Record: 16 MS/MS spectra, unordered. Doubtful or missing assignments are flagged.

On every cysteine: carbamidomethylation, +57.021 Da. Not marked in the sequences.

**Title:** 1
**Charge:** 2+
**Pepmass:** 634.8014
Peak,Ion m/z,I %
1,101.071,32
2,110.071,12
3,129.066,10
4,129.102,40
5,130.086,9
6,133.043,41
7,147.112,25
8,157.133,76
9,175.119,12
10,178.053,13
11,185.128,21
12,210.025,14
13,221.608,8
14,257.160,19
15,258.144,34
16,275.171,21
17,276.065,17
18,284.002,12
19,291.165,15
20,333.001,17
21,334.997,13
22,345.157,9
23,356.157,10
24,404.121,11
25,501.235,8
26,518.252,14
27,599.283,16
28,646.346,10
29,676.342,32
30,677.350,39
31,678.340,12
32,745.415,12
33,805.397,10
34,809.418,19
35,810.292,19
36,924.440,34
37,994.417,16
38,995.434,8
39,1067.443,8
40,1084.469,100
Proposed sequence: ALCDYKQDQK
ID confidence: confident
Next best: n/a
Error: +1.2 ppm | From protein: Desmoplakin (Dsp, E9Q557) | Neutral mass: 1267.588 Da
Explained peaks: y1 (147.11) | y2 (275.17) | y4 (518.25) | y5 (646.35) | y6 (809.42) | y7 (924.44) | y8 (1084.47) | y9++ (599.28) | b2 (185.13) | b3 (345.16) | b8 (994.42) | y1-H2O (129.10) | y1-NH3 (130.09) | y2-H2O (257.16) | y2-NH3 (258.14) | y4-NH3 (501.24) | y8-NH3 (1067.44) | a2 (157.13) | internal-CD (276.07) | immonium Q (101.07) | immonium C(cam) (133.04)

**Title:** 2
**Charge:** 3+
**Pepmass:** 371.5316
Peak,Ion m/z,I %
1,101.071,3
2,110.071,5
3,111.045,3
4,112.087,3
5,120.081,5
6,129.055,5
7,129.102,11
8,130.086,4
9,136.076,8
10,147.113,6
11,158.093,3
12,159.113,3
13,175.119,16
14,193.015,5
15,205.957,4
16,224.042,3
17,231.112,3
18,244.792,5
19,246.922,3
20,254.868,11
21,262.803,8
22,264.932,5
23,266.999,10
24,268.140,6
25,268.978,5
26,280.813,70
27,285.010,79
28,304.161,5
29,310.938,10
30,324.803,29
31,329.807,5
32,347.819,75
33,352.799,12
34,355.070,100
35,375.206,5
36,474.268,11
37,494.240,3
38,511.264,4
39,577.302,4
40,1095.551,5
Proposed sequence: QRPEQGLER
ID confidence: fairly confident
Next best: n/a
Error: -0.4 ppm | From protein: IgG1 heavy chain VDJ region (X5J4H6) | Neutral mass: 1111.573 Da
Explained peaks: y1 (175.12) | y2 (304.16) | y4 (474.27) | b4 (511.26) | y1-NH3 (158.09) | b2-NH3 (268.14) | b4-NH3 (494.24) | a1 (101.07) | immonium R-NH3 (112.09)

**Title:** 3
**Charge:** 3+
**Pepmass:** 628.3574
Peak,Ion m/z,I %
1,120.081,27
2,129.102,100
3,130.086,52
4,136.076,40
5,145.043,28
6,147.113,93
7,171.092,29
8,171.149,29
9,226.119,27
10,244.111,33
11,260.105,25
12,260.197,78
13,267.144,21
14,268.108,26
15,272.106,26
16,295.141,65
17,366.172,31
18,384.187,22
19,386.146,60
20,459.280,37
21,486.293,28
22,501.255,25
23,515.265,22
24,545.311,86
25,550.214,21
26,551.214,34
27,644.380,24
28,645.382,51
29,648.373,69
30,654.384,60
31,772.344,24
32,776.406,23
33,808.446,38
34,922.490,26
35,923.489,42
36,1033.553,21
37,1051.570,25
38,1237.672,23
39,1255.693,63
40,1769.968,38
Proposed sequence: ISQRYQKFALPQYLK
ID confidence: fairly confident
Next best: n/a
Error: +2.1 ppm | From protein: Alpha-S2-casein (CSN1S2, P02663) | Neutral mass: 1882.050 Da
Explained peaks: y1 (147.11) | y2 (260.20) | y5 (648.37) | y14 (1769.97) | b6 (776.41) | b8 (1051.57) | y1-H2O (129.10) | y1-NH3 (130.09) | b8-H2O (1033.55) | immonium F (120.08) | immonium Y (136.08)

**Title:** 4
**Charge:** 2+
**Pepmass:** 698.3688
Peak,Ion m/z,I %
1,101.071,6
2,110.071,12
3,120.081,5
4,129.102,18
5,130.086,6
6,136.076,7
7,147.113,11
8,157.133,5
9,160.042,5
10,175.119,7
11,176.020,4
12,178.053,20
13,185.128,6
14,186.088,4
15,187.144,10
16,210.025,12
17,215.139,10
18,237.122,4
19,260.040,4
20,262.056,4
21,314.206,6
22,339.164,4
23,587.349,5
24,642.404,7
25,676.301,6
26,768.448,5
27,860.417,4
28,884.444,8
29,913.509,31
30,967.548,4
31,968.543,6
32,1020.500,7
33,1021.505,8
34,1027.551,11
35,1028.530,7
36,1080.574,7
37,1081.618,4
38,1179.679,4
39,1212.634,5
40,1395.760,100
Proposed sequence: MALHEDTAPALVK
ID confidence: tentative
Next best: n/a
Neutral mass: 1394.723 Da
Explained peaks: y1 (147.11) | y10 (1080.57) | y1-H2O (129.10) | y1-NH3 (130.09) | immonium H (110.07)

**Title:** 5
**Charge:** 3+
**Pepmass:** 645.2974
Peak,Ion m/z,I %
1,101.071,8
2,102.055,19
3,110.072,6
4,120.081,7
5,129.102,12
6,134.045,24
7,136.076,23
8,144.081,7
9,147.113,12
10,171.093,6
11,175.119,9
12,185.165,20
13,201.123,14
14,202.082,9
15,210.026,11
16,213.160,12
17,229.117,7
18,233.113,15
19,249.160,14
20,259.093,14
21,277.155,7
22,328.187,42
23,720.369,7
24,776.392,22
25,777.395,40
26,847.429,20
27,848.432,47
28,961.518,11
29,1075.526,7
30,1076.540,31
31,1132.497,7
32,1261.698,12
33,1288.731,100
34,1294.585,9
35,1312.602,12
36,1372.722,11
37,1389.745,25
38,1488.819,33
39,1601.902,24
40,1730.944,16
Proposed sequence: LYQGGPGGGGSSGGPTIEEVD
ID confidence: tentative
Next best: n/a
Neutral mass: 1932.870 Da
Explained peaks: y1 (134.05) | y2 (233.11) | b2 (277.16) | b14 (1132.50) | b16-H2O (1312.60) | a2 (249.16) | immonium Q (101.07) | immonium E (102.06) | immonium Y (136.08)

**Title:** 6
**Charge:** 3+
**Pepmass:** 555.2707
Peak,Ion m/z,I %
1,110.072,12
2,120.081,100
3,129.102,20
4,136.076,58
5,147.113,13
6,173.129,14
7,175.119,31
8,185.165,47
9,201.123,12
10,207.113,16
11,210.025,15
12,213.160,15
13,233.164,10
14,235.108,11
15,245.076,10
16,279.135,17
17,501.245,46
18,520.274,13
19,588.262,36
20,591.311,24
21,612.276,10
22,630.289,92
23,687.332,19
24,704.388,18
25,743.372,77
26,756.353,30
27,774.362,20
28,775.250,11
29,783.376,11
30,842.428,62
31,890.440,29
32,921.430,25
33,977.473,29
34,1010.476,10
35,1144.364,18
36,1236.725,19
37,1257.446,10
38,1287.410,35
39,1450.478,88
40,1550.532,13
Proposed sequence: KADGSEVSFLEYYR
ID confidence: confident
Next best: n/a
Error: +0.8 ppm | From protein: Piwi-like protein 1 (Piwil1, Q9JMB7) | Neutral mass: 1662.790 Da
Explained peaks: y1 (175.12) | y3 (501.25) | y4 (630.29) | y5 (743.37) | y6 (890.44) | y7 (977.47) | b6 (588.26) | b7 (687.33) | b8 (774.36) | b9 (921.43) | y4-H2O (612.28) | b8-H2O (756.35) | internal-SF-CO (207.11) | internal-SF (235.11) | immonium F (120.08) | immonium Y (136.08)

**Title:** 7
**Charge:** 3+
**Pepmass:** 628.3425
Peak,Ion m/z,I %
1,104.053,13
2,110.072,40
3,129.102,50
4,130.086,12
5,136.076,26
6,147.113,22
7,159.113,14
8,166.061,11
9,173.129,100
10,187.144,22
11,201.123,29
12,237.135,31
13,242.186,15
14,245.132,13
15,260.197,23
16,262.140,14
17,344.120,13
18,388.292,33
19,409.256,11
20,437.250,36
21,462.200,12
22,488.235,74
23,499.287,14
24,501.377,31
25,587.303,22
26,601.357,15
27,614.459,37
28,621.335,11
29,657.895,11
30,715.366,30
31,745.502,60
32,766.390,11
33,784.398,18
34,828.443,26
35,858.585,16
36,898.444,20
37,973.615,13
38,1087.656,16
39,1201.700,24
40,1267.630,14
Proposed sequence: [+42.0106]-STVKEQLIQNLVPEDK
ID confidence: fairly confident
Next best: n/a
Error: +0.5 ppm | From protein: L-lactate dehydrogenase C chain (Ldhc, P00342) | Neutral mass: 1882.006 Da
Explained peaks: y1 (147.11) | y2 (262.14) | y4 (488.24) | b5 (587.30) | b6 (715.37) | b7 (828.44) | y1-H2O (129.10) | y1-NH3 (130.09)

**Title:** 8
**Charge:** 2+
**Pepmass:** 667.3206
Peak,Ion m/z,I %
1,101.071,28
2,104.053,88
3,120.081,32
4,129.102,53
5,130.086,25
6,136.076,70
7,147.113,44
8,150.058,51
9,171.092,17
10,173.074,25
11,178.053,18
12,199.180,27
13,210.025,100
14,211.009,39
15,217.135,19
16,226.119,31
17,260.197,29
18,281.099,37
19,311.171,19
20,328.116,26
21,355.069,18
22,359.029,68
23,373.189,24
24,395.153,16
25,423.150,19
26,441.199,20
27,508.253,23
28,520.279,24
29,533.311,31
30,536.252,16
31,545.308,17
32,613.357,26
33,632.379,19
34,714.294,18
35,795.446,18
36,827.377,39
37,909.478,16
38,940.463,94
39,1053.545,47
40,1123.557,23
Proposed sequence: LLKEEPDDLMM
ID confidence: fairly confident
Next best: n/a
Error: -2.9 ppm | From protein: Calcium-binding and spermatid-specific protein 1 (Cabs1, Q8C633) | Neutral mass: 1332.627 Da
Explained peaks: y1 (150.06) | y2 (281.10) | b5 (613.36) | b8 (940.46) | b9 (1053.55) | a2 (199.18) | internal-PDD (328.12) | internal-PDDL (441.20) | immonium M (104.05)

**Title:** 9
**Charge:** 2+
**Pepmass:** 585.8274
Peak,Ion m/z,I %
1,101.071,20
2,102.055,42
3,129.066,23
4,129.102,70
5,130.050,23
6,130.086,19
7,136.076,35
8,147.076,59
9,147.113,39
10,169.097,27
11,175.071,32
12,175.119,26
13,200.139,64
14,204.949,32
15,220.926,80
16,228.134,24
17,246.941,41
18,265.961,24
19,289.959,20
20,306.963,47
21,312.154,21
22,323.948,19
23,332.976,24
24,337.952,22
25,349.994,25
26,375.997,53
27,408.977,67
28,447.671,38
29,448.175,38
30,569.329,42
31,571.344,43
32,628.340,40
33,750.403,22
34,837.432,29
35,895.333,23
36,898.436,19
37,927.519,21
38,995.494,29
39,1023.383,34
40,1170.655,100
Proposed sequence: KDSVIPENIR
ID confidence: fairly confident
Next best: n/a
Error: -0.2 ppm | From protein: Ciliary microtubule inner protein 4 (Cimip4, Q9D9J2) | Neutral mass: 1169.640 Da
Explained peaks: y1 (175.12) | y5 (628.34) | y8 (927.52) | precursor (1170.66) | immonium E (102.06)

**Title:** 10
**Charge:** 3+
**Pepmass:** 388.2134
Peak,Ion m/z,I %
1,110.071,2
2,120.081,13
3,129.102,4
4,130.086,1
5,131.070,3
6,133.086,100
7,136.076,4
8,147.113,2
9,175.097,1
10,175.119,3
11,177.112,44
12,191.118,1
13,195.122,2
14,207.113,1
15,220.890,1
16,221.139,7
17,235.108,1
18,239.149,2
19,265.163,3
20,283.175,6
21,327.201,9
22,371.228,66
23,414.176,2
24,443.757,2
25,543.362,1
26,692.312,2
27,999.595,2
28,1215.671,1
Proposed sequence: FEHIVYQVK
ID confidence: fairly confident
Next best: n/a
Error: +0.1 ppm | From protein: Disintegrin and metalloproteinase domain-containing protein 18 (Adam18, Q9R157) | Neutral mass: 1161.618 Da
Explained peaks: y1 (147.11) | y7++ (443.76) | b3 (414.18) | y1-H2O (129.10) | y1-NH3 (130.09) | immonium H (110.07) | immonium F (120.08) | immonium Y (136.08)

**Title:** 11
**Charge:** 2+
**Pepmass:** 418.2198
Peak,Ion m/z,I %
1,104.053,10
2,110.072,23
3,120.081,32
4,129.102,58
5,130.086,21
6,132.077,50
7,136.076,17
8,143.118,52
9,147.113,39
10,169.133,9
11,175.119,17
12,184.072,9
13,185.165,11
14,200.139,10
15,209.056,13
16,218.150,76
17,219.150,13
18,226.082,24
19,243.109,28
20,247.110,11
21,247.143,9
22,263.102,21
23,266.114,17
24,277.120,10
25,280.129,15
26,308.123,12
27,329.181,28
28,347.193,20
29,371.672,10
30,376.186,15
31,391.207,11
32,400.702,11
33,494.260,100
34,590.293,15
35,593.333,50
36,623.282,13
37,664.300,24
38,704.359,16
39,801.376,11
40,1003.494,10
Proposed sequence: NQVFEAK
ID confidence: confident
Next best: n/a
Error: +1.8 ppm | From protein: Glutathione S-transferase Mu 7 (Gstm7, Q80W21) | Neutral mass: 834.425 Da
Explained peaks: y1 (147.11) | y2 (218.15) | y3 (347.19) | y4 (494.26) | y5 (593.33) | b2 (243.11) | y1-H2O (129.10) | y1-NH3 (130.09) | y2-H2O (200.14) | y3-H2O (329.18) | y6-NH3 (704.36) | b2-NH3 (226.08) | internal-VF-CO (219.15) | internal-VF (247.14) | internal-FE (277.12) | internal-VFE (376.19) | immonium F (120.08)

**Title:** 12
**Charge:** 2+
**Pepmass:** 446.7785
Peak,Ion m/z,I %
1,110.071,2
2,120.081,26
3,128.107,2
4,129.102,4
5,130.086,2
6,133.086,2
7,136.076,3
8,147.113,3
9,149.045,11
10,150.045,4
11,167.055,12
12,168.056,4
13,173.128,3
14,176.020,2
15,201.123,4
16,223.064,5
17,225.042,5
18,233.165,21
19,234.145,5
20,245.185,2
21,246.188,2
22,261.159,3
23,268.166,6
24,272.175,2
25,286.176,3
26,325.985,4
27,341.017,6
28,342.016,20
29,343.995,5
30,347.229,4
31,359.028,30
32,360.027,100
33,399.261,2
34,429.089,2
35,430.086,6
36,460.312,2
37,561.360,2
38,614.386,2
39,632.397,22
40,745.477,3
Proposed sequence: FIATLLSK
ID confidence: confident
Next best: n/a
Error: -0.6 ppm | From protein: Serine/threonine-protein kinase 31 (Stk31, Q99MW1) | Neutral mass: 891.542 Da
Explained peaks: y1 (147.11) | y2 (234.15) | y3 (347.23) | y4 (460.31) | y5 (561.36) | y6 (632.40) | y7 (745.48) | b2 (261.16) | y1-H2O (129.10) | y1-NH3 (130.09) | y5-H2O++ (272.18) | y6-H2O (614.39) | a2 (233.17) | internal-IAT-H2O (268.17) | internal-IAT (286.18) | internal-IATL (399.26) | immonium F (120.08)

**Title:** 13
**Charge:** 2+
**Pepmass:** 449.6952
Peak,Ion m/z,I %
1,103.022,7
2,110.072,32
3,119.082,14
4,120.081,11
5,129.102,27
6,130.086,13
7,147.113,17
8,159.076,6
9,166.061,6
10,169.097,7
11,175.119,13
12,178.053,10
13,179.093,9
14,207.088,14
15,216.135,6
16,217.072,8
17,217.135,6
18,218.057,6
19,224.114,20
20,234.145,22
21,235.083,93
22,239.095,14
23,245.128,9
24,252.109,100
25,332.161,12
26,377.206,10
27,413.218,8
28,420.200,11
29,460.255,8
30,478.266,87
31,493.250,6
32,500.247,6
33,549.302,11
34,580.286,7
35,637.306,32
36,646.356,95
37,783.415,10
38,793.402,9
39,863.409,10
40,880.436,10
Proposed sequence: TCGSGFGGR
ID confidence: fairly confident
Next best: n/a
Error: -0.5 ppm | Neutral mass: 897.376 Da
Explained peaks: y1 (175.12) | y5 (493.25) | y6 (580.29) | y7 (637.31) | immonium F (120.08)

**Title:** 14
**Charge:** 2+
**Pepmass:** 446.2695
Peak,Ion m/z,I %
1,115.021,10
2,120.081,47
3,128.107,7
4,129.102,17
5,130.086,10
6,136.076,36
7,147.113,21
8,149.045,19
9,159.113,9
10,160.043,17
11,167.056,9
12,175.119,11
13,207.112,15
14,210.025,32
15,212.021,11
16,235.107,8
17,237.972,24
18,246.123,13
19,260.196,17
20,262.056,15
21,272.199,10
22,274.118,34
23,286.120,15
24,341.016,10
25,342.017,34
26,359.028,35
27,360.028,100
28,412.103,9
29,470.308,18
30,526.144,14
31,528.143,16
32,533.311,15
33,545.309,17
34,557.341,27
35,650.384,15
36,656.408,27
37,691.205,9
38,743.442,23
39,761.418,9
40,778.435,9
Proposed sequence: IQGLYGIK
ID confidence: fairly confident
Next best: n/a
Error: +2.1 ppm | From protein: L-lactate dehydrogenase (Ldhal6b, Q8BVP2) | Neutral mass: 890.524 Da
Explained peaks: y1 (147.11) | y2 (260.20) | y6 (650.38) | y7 (778.44) | y1-H2O (129.10) | y1-NH3 (130.09) | y7-NH3 (761.42) | immonium Y (136.08)

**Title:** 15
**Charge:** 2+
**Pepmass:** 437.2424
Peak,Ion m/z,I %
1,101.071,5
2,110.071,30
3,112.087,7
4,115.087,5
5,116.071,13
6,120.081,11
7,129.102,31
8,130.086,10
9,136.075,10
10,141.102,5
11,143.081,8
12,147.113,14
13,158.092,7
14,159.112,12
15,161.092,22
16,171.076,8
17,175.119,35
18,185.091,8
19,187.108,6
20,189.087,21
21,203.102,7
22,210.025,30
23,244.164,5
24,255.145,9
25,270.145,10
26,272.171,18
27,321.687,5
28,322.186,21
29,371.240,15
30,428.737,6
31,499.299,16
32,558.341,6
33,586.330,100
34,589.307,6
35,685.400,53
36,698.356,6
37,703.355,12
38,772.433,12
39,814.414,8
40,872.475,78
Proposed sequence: TSVSQVPR
ID confidence: confident
Next best: n/a
Error: -1.5 ppm | Neutral mass: 872.470 Da
Explained peaks: y1 (175.12) | y2 (272.17) | y3 (371.24) | y4 (499.30) | y5 (586.33) | y6 (685.40) | y7 (772.43) | b2 (189.09) | y1-NH3 (158.09) | y2-NH3 (255.15) | b2-H2O (171.08) | b3-H2O (270.15) | a2 (161.09) | internal-SV-CO (159.11) | internal-SV (187.11) | immonium Q (101.07) | immonium R-NH3 (112.09)

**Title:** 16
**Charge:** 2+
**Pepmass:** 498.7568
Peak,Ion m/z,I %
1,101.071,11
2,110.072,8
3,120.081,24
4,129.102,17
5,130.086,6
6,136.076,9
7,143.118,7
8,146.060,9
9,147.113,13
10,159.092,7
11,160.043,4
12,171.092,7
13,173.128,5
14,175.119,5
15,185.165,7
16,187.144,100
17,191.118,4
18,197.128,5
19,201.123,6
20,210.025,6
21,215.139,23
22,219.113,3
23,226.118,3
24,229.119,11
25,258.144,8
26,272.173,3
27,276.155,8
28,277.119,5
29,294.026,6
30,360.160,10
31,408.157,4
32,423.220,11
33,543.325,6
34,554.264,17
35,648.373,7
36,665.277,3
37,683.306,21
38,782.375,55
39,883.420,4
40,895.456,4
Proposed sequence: TLVEMFEK
ID confidence: confident
Next best: n/a
Error: -0.7 ppm | From protein: Steroid 17-alpha-hydroxylase/17,20 lyase (Cyp17a1, P27786) | Neutral mass: 995.499 Da
Explained peaks: y1 (147.11) | y2 (276.16) | y3 (423.22) | y4 (554.26) | y5 (683.31) | y6 (782.38) | y7 (895.46) | b2 (215.14) | y1-H2O (129.10) | y1-NH3 (130.09) | y2-H2O (258.14) | b2-H2O (197.13) | a2 (187.14) | internal-VE-CO (201.12) | internal-VE (229.12) | internal-FE (277.12) | internal-VEM (360.16) | internal-EMF (408.16) | immonium F (120.08)

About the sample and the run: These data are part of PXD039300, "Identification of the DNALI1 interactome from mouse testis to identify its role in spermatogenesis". The biological material was derived from Mus musculus. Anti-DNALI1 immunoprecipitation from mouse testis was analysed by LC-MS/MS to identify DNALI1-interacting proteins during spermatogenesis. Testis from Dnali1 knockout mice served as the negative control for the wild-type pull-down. For digestion, trypsin was used. Fragments with a clear isotope pattern were recalculated as singly charged ions.